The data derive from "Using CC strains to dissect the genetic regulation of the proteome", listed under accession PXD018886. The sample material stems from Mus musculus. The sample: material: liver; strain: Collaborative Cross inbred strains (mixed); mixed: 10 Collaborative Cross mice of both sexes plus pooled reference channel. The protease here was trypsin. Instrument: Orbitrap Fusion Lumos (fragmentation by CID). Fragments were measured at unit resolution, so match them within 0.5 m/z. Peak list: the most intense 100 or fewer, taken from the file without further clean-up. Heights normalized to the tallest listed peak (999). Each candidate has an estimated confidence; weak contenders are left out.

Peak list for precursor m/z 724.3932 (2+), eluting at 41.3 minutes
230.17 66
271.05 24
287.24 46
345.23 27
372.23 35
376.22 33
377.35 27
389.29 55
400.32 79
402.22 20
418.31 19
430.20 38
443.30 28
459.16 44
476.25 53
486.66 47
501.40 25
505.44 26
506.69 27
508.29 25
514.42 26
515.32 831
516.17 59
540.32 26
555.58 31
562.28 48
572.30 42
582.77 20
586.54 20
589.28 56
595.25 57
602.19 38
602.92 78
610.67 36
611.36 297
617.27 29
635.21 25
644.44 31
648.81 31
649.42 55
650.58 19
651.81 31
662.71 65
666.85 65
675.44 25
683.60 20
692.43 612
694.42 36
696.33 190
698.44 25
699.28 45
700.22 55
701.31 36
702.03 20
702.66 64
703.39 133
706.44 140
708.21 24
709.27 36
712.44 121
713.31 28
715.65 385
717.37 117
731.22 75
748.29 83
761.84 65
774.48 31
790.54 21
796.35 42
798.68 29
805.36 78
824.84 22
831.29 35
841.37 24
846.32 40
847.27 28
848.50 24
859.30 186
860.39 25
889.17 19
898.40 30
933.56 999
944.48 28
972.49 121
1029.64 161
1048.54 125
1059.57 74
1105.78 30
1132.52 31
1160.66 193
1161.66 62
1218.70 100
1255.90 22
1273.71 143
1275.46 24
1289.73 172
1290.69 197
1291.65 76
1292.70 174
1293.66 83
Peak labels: b1 (287.24); a2 (372.23); b2 (400.32); y3-17 (402.22); y4 (476.25); b3 (515.32); b3+i (516.17); a5 (703.39); prec-18^2 (715.65); y6 (717.37); b6-18 (841.37); y8 (933.56); b7 (972.49); b8 (1029.64); y9 (1048.54); b9 (1160.66); b10 (1273.71)
Candidate: [TMT6plex]-GLDSEQLGMLR
Estimated confidence: confident
Mods: a TMT 6/10/11-plex tag on the N-terminus | Elemental formula: C58[13C]4H107N16[15N]O20S | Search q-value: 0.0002 | Protein match: Signal transducer and activator of transcription 2 (Stat2, Q9WVL2) | Location: 510-520 | Species: Mus musculus | Precursor neutral mass: 1446.772 Da | Residues whose order the peaks leave open: S4-E5, Q6-L7